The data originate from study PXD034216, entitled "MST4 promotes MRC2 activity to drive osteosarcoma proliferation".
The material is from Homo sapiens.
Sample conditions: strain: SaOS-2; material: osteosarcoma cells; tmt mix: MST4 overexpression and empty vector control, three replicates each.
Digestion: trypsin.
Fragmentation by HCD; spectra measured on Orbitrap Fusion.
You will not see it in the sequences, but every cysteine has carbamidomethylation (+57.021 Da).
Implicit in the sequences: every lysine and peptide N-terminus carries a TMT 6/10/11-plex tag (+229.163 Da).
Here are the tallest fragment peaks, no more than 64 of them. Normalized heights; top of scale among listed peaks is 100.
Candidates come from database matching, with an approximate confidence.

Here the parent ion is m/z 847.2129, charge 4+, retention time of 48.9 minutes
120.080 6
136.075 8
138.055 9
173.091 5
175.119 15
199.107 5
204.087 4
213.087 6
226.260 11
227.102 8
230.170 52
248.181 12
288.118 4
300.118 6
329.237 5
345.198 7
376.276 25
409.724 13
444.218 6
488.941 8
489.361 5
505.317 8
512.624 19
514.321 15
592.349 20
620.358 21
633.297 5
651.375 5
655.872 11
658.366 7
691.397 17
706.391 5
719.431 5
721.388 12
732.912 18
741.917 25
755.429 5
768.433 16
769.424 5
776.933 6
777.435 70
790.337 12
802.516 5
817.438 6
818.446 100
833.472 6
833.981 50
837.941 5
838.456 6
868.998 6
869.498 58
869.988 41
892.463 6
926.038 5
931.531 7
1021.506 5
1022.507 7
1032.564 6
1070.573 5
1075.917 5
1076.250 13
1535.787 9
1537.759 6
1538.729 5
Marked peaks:
173.091,internal AT
199.107,internal PE-CO
213.087,internal PD
227.102,internal PE
230.170,intact tag
288.118,internal TAD
376.276,y1
409.724,y5 2+
505.317,y2
514.321,b5 2+
592.349,y3
620.358,b7 2+
655.872,b8 2+
691.397,b9 2+
721.388,y4
732.912,b10-H2O 2+
741.917,b10 2+
768.433,b11-H2O 2+
777.435,b11 2+
802.516,b3
818.446,y5
833.981,b12 2+
869.498,b13 2+
926.038,b14 2+
931.531,y6
1032.564,y7
Ranked matches:
1. QSKPQPDAATALAITADSETLPESEK | 98%
Modified residues: only the fixed ones | Chemical formula: C138[13C]12H248N33[15N]3O51 | Monoisotopic mass: 3384.8233 Da | Error: -0.2 ppm | Share of listed intensity explained: 66% | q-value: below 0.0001